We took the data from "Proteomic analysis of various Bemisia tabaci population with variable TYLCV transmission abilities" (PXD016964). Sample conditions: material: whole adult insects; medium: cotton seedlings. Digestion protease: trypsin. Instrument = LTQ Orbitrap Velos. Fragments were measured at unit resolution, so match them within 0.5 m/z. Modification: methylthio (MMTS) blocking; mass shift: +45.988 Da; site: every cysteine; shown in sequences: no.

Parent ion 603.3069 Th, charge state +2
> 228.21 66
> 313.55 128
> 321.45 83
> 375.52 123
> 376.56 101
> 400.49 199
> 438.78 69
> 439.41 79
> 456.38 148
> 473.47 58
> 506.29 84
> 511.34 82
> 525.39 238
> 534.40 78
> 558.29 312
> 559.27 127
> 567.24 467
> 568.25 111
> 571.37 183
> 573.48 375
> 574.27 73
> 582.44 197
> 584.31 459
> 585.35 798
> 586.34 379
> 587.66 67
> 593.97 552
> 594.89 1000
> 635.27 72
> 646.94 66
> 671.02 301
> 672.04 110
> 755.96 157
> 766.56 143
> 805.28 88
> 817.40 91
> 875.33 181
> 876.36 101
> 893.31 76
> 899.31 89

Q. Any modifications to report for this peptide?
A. No modification to report.

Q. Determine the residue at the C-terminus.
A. R, that is, arginine.

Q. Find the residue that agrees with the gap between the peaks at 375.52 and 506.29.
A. Subtraction gives 130.77, which matches the residue mass of methionine (M) (131.04).

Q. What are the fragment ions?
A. precursor-H2O++ 593.97, y8++ 525.39, b4 571.37, b2 313.55, y3 375.52, y4 506.29

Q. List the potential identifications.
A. RREEEMSLR
Assignment confidence: near certain, 98%
Lower-ranked matches: none in contention

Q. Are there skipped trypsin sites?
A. 2, on the C-terminal side of R1 and R2.

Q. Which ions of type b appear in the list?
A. b2 and b4.

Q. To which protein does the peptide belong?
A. RRM domain-containing protein (BEMITA_LOCUS3558, A0A9P0A520), residues 427 to 435.

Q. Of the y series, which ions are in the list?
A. y3, y4 and y8.